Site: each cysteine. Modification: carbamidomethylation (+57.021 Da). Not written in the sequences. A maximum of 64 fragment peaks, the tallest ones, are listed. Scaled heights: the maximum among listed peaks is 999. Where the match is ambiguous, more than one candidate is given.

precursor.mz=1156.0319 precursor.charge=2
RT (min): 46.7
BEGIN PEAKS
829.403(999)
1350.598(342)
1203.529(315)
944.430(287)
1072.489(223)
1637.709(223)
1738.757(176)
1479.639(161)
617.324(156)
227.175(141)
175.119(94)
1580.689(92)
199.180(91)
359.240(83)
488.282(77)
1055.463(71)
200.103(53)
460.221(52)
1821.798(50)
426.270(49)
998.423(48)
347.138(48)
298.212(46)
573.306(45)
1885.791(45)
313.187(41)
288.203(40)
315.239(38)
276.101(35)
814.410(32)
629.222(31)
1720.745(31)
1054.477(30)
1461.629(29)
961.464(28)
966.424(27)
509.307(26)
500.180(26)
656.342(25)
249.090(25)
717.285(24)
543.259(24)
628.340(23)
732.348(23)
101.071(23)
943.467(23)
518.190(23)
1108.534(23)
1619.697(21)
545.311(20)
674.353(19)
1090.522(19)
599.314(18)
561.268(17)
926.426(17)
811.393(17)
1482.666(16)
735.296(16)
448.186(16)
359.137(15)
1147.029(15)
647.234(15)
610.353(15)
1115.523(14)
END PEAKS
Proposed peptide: ILAQM(ox)TGTEFMQDPDEEALR [99%]
Molecular formula: C97H155N25O36S2 | Precursor mass error: -0.7 ppm | Bonds covered: 18 of 19 | Source protein: LIM domain-binding protein 3 (LDB3, O75112) | Location: 277-296 | Neutral mass: 2310.049 Da
Fragment assignments: imm. Q = 101.071 | y1 = 175.119 | a2 = 199.180 | internal AQ = 200.103 | b2 = 227.175 | internal M(ox)T = 249.090 | internal QM(ox) = 276.101 | y2 = 288.203 | b3 = 298.212 | internal LAQ = 313.187 | internal AQM(ox) = 347.138 | y3 = 359.240 | b4 = 426.270 | internal AQM(ox)T = 448.186 | internal LAQM(ox) = 460.221 | y4 = 488.282 | b5-CH4SO = 509.307 | a5 = 545.311 | b5 = 573.306 | y5-H2O = 599.314 | b6-CH4SO = 610.353 | y5 = 617.324 | b6-H2O = 656.342 | b6 = 674.353 | y6 = 732.348 | y7-H2O = 811.393 | b8-H2O = 814.410 | y7 = 829.403 | y8-H2O = 926.426 | y8 = 944.430 | b9 = 961.464 | y17-H2O^2 = 998.423 | y9-H2O = 1054.477 | y9-NH3 = 1055.463 | y9 = 1072.489 | b10-H2O = 1090.522 | b10 = 1108.534 | precursor-H2O^2 = 1147.029 | y10 = 1203.529 | y11 = 1350.598 | y12-H2O = 1461.629 | y12 = 1479.639 | b13 = 1482.666 | y13 = 1580.689 | y14-H2O = 1619.697 | y14 = 1637.709 | y15-H2O = 1720.745 | y15 = 1738.757 | y16-CH4SO = 1821.798 | y16 = 1885.791

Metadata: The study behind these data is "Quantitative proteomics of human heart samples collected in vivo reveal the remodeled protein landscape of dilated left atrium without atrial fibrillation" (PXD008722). The biological source of the sample is Homo sapiens. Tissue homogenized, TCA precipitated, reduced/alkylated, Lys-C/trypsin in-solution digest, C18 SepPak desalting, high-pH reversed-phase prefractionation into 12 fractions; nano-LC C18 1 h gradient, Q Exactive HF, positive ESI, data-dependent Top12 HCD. Sample conditions: material: right atrium biopsy; clinical group: mitral valve regurgitation; fraction: 11. Proteins were subjected to digestion with trypsin. The peptide ions were fragmented by HCD.